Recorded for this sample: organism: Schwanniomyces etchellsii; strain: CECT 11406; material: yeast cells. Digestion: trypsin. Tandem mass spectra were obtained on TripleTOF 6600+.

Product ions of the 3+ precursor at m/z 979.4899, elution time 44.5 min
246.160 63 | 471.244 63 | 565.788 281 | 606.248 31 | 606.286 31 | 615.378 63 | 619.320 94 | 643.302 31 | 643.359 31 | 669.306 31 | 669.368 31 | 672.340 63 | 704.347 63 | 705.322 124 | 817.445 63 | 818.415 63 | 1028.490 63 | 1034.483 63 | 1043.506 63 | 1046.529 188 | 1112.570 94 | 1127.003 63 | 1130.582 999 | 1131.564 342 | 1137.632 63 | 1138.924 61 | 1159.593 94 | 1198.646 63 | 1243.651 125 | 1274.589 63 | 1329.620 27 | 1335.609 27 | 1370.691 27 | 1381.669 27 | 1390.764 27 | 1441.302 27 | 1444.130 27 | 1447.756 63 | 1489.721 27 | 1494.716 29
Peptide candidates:
#1 AQYDQVLDILDNTGFIPESLIESEAR (0.90)
Chemical formula: C129H202N32O46
Mass error: +0.9 ppm
Explained intensity: 62%
Bond coverage: 11 of 25
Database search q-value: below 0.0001
Measured neutral mass: 2935.448 Da
Order not shown by the fragments: A1-Q5, D8-I9, D11-T13, G14-F15, P17-S19, I21-E24, A25-R26
Assigned peaks: 246.160 y2; 565.788 y10²⁺; 606.248 b5; 704.347 y6; 705.322 b6; 817.445 y7; 818.415 b7; 1028.490 b9-H2O; 1046.529 b9; 1112.570 y10-H2O; 1130.582 y10; 1159.593 b10; 1243.651 y11; 1447.756 y13; 1489.721 b13